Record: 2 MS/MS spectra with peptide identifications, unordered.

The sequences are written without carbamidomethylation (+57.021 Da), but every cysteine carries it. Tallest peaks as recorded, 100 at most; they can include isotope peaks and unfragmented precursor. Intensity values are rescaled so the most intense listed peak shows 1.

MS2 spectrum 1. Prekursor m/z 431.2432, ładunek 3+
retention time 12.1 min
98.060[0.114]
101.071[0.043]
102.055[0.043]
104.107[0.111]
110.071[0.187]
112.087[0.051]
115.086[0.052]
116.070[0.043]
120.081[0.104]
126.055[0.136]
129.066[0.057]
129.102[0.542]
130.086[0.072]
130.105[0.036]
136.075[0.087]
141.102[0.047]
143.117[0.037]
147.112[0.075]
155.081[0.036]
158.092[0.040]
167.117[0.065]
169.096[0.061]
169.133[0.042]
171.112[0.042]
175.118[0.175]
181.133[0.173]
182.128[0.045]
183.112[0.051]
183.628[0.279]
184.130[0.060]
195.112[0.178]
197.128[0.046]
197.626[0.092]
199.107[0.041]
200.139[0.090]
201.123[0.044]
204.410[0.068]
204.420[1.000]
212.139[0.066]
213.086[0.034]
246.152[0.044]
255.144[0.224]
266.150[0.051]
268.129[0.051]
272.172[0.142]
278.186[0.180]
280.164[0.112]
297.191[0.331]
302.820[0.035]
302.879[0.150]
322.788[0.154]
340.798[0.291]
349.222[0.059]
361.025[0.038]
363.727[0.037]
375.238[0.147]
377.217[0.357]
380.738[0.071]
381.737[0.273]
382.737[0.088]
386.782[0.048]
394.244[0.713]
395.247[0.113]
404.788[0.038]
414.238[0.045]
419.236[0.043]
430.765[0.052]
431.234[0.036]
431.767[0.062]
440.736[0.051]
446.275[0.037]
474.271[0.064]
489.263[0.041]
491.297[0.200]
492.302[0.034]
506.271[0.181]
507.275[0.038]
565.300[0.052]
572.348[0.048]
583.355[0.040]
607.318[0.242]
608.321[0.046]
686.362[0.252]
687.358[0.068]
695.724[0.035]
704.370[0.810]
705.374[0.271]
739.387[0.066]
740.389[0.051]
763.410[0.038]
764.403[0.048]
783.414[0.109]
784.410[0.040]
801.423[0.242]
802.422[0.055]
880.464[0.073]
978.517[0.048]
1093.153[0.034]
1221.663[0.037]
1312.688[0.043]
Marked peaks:
y1 +R	175.118
y2 +P	272.172
y3 +F	419.236
y4 +S	506.271
y5 +T	607.318
y6 +P	704.370
y7 +P	801.423
b2 +KA	200.139
b3 +P	297.191
b4 +P	394.244
b4²⁺	197.626
b5 +P	491.297
b5²⁺	246.152
y1-NH3	158.092
y2-NH3	255.144
y6-H2O	686.362
y7-H2O	783.414
y8-H2O	880.464
y8-H2O²⁺	440.736
y9-H2O²⁺	489.263
b2-H2O	182.128
b2-NH3	183.112
b3-NH3	280.164
b4-NH3	377.217
b5-NH3	474.271
AP-CO internal	141.102
PP-CO internal	167.117
AP internal	169.096
PT-CO internal	171.112
PP internal	195.112
PT internal	199.107
APP internal	266.150
Imm-R-NH3	112.087
Imm-F	120.081
b4 M+1	395.247
b5 M+1	492.302
y4 M+1	507.275
y5 M+1	608.321
y6 M+1	705.374
y7-H2O M+1	784.410
y7 M+1	802.422
Possible identities:
1. KAPPPPPTSFPR	99%
PTMs: none
Elemental formula: C61H94N16O15
Precursor error: -0.5 ppm
Cleavages seen: 10 of 11
Order taken from the database: K1-A2

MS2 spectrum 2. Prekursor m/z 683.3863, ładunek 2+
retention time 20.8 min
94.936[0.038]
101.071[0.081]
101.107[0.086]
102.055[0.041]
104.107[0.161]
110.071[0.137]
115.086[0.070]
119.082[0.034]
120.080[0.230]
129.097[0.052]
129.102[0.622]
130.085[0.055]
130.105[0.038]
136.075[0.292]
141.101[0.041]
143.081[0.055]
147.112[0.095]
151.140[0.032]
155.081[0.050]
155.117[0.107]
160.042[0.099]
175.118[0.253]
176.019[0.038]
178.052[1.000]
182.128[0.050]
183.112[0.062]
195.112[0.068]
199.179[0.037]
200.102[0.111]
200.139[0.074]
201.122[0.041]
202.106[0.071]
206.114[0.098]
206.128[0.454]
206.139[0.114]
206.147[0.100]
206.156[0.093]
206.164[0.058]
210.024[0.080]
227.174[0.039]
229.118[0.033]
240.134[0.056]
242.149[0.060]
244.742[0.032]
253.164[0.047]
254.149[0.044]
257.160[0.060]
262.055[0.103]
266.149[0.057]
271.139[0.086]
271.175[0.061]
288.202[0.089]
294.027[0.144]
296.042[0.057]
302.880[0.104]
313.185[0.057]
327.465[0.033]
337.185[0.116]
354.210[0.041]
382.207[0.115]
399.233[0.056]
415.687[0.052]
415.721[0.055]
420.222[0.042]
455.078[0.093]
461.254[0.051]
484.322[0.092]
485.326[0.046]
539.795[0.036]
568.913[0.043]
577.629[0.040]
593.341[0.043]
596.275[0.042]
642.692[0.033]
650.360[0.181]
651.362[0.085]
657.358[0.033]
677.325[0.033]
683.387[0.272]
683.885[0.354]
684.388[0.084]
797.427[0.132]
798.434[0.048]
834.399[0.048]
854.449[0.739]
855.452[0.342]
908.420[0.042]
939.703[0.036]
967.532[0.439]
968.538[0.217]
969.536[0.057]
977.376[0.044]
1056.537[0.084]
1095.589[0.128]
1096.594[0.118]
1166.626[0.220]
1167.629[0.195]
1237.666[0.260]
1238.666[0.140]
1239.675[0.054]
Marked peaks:
y1 +R	175.118
y5	593.341
y6 +G	650.360
y7 +F	797.427
y8 +G	854.449
y9 +L	967.532
y10 +Q	1095.589
y11 +A	1166.626
y12 +A	1237.666
b2 +KA	200.139
b3 +A	271.175
b4 +Q	399.233
y2-NH3	257.160
y3-NH3	420.222
b2-H2O	182.128
b2-NH3	183.112
b3-H2O	253.164
b3-NH3	254.149
b4-NH3	382.207
a1	101.107
prec²⁺	683.387
AAQ internal	271.139
AQL internal	313.185
Imm-Q	101.071
Imm-F	120.080
Imm-Y	136.075
y6 M+1	651.362
prec²⁺ M+1	683.885
prec²⁺ M+2	684.388
y7 M+1	798.434
y8 M+1	855.452
y9 M+1	968.538
y9 M+2	969.536
y10 M+1	1096.594
y11 M+1	1167.629
y12 M+1	1238.666
y12 M+2	1239.675
Possible identities:
1. KAAQLGFGGVYVR	99%
PTMs: none
Elemental formula: C63H100N18O16
Precursor error: +1.2 ppm
Cleavages seen: 9 of 12
Order taken from the database: G9-V12

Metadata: Species sampled: Mus musculus. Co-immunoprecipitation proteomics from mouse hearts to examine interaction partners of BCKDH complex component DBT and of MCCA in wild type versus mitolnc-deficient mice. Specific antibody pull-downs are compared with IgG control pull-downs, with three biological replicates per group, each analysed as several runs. Protease: trypsin. Note that the data were acquired on Q Exactive with HCD fragmentation.